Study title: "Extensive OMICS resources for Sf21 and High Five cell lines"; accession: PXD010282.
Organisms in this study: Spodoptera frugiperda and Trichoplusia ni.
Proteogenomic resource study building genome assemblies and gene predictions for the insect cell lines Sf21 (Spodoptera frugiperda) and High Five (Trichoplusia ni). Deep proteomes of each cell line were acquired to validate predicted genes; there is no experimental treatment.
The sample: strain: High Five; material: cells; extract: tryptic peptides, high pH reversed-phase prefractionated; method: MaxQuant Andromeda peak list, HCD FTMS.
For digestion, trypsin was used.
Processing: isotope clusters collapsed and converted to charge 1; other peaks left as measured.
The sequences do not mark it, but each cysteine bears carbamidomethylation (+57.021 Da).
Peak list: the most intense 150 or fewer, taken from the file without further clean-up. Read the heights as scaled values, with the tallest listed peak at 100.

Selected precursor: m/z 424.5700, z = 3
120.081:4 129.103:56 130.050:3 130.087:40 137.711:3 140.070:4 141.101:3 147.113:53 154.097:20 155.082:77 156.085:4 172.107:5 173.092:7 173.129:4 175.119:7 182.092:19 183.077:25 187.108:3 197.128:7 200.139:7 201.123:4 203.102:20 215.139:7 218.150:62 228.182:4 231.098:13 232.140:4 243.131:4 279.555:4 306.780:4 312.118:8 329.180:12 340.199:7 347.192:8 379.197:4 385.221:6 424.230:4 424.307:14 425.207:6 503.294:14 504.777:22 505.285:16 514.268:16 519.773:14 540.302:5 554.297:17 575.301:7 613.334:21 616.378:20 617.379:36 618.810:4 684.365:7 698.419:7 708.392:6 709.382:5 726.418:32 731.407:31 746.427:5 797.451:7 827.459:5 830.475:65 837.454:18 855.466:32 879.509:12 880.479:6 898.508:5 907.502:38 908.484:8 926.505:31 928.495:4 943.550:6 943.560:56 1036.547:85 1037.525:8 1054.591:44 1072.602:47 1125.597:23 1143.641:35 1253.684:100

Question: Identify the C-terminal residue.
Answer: Lysine (K).

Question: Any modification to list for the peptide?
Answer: Nope.

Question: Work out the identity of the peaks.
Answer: 129.10 (y1-H2O); 130.09 (y1-NH3); 147.11 (y1); 172.11 (a2); 182.09 (b2-H2O); 183.08 (b2-NH3); 200.14 (y2-H2O); 201.12 (y2-NH3); 218.15 (y2); 312.12 (b3-NH3); 329.18 (y3-H2O); 340.20 (b6-H2O^2); 347.19 (y3); 385.22 (RVE internal); 554.30 (b10-H2O^2); 575.30 (y5); 731.41 (y6); 830.48 (y7); 907.50 (b8-H2O); 908.48 (b8-NH3); 943.56 (y8); 1036.55 (b9-H2O); 1037.53 (b9-NH3); 1054.59 (y9-H2O); 1072.60 (y9); 1125.60 (b10); 1143.64 (y10)

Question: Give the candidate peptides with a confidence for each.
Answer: QAELVRVEEAK [0.99]

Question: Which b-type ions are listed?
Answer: b10.

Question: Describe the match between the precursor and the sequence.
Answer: Calculated m/z: 424.5700; error: 0.0 ppm.